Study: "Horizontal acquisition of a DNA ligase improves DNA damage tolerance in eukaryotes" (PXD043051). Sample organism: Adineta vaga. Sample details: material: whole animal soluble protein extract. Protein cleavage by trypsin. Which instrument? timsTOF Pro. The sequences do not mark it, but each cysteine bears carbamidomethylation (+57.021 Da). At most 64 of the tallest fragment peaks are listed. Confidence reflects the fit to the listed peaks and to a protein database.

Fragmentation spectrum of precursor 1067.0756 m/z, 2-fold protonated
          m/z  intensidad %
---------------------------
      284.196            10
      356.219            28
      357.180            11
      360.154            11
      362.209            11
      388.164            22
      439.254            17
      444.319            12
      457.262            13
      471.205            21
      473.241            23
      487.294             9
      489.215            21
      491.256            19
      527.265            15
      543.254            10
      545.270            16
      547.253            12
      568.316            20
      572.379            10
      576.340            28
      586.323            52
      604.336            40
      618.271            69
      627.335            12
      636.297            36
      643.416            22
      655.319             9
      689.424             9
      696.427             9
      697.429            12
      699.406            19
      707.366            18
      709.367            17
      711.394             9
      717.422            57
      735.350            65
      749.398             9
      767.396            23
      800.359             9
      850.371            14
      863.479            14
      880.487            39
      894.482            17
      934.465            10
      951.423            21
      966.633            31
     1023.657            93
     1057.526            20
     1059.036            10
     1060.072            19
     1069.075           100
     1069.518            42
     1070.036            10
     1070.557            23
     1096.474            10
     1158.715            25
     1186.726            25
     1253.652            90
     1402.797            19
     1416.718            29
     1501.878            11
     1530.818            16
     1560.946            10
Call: ELITFIYPVYNSIEYLR - very likely, 90%
Elemental formula: C103H153N21O28
Precursor mass error: +8.1 ppm
Explained intensity: 31%
Backbone bonds with an ion: 7 of 16
Observed mass: 2132.137 Da
Residues whose order the peaks leave open: E1-I3, P8-V9, N11-R17
Fragment annotation:
- y10+, 1253.652
- b6+, 717.422
- b5-H2O+, 586.323
- b5+, 604.336
- b7+, 880.487
- y11+, 1416.718
- b3+, 356.219
- a5+, 576.340
- y8+, 1057.526
- b6-H2O+, 699.406
- b4-H2O+, 439.254
- y7+, 894.482
- b4+, 457.262
- y10++, 627.335
- int. ITF, 362.209
- a6+, 689.424